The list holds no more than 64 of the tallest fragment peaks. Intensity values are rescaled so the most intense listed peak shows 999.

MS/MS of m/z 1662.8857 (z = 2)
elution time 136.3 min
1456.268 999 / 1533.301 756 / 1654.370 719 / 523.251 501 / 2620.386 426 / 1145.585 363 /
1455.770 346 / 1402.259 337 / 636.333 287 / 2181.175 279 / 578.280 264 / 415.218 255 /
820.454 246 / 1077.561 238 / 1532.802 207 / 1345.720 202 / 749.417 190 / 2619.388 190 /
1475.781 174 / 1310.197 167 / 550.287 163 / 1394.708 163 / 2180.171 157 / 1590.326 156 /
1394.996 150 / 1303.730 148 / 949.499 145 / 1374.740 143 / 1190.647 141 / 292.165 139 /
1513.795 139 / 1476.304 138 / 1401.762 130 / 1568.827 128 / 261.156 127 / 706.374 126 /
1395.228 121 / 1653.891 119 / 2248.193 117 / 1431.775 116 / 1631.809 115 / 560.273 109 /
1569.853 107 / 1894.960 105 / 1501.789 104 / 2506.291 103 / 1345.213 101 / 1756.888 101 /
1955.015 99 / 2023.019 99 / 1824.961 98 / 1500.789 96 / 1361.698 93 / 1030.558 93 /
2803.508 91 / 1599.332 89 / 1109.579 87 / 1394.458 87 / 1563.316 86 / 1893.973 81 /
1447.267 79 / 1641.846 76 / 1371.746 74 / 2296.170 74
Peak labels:
m/z 261.156: y_2
m/z 292.165: internal-YK
m/z 415.218: b_4
m/z 523.251: y_4
m/z 550.287: a_5
m/z 560.273: b_5-H2O
m/z 578.280: b_5
m/z 636.333: y_5
m/z 706.374: b_6
m/z 749.417: y_6
m/z 820.454: y_7
m/z 949.499: y_8
m/z 1030.558: b_9
m/z 1077.561: y_9
m/z 1145.585: b_10
m/z 1190.647: y_10
m/z 1303.730: y_11
m/z 1310.197: y_22++
m/z 1345.213: b_23++
m/z 1345.720: b_23++ 13C
m/z 1371.746: b_12
m/z 1401.762: b_24++
m/z 1402.259: b_24++ 13C
m/z 1431.775: y_12
m/z 1447.267: y_24-NH3++
m/z 1455.770: y_24++
m/z 1456.268: y_24++ 13C
m/z 1500.789: b_13
m/z 1501.789: b_13 13C
m/z 1532.802: b_26++
m/z 1568.827: y_13
m/z 1653.891: p-H2O++
m/z 1654.370: p-NH3++
m/z 1756.888: b_15
m/z 1824.961: y_15
m/z 1893.973: b_16
m/z 2180.171: y_18
m/z 2181.175: y_18 13C
m/z 2248.193: b_19
m/z 2619.388: y_22
m/z 2620.386: y_22 13C
Interpretation: SIVDYKPNLDLLEQQHQLIQEALIFDNK
Est. probability: 99%
Mods: none
Chemical formula: C150H238N38O47
Cleavages seen: 18 of 27
Neutral mass: 3323.757 Da
Order taken from the database: S1-D4, P7-L9, F25-D26, N27-K28

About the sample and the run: Sample origin: Homo sapiens. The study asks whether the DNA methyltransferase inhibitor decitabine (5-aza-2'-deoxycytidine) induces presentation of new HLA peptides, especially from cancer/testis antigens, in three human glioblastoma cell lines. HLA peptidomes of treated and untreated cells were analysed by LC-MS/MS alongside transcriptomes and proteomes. The sample: material: glioblastoma cell line cells. How were the ions fragmented? By HCD.